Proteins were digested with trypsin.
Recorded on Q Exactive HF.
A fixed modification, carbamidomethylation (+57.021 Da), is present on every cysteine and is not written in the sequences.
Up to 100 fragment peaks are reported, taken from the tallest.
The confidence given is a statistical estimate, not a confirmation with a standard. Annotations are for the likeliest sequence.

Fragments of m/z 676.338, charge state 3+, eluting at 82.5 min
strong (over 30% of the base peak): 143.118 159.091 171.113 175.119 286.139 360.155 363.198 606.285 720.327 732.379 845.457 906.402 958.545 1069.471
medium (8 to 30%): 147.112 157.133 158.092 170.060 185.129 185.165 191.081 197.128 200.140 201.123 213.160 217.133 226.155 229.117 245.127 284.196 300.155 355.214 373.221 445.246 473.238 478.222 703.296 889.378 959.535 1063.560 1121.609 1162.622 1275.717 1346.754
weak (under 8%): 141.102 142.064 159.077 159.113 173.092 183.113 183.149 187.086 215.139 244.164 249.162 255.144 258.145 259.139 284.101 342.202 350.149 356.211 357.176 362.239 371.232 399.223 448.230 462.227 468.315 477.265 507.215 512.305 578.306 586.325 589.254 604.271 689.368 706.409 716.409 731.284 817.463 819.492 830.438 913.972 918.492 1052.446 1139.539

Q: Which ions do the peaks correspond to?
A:
* 175.119 = y1
* 363.198 = y3
* 478.222 = y4
* 606.285 = y5
* 720.327 = y6
* 906.402 = y7
* 1069.471 = y8
* 226.155 = b2
* 373.221 = b3
* 732.379 = b6
* 845.457 = b7
* 958.545 = b8
* 1121.609 = b9
* 158.092 = y1-NH3
* 259.139 = y2-NH3
* 589.254 = y5-NH3
* 703.296 = y6-NH3
* 889.378 = y7-NH3
* 1052.446 = y8-NH3
* 355.214 = b3-H2O
* 817.463 = a7
* 201.123 = internal-DL-CO
* 217.133 = internal-PF-CO
* 229.117 = internal-DL
* 245.127 = internal-PF
* 342.202 = internal-DLL
* 350.149 = internal-YW
* 360.155 = internal-PFD
* 473.238 = internal-PFDL
* 586.325 = internal-PFDLL
* 159.091 = imm W

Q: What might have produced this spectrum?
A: KPFPFDLLYWNQDSTR
Confidence: firm

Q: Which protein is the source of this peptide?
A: Poly(R)-hydroxyalkanoic acid synthase (HYPDE_29853, N0BBY6, Hyphomicrobium denitrificans), residues 457 to 472.

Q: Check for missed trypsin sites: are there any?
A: No missed cleavages.

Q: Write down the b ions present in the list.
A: b2, b3, b6, b7, b8 and b9.

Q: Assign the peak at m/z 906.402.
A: The signal at m/z 906.402 corresponds to y7, namely the last 7 residues (WNQDSTR), charge 1+.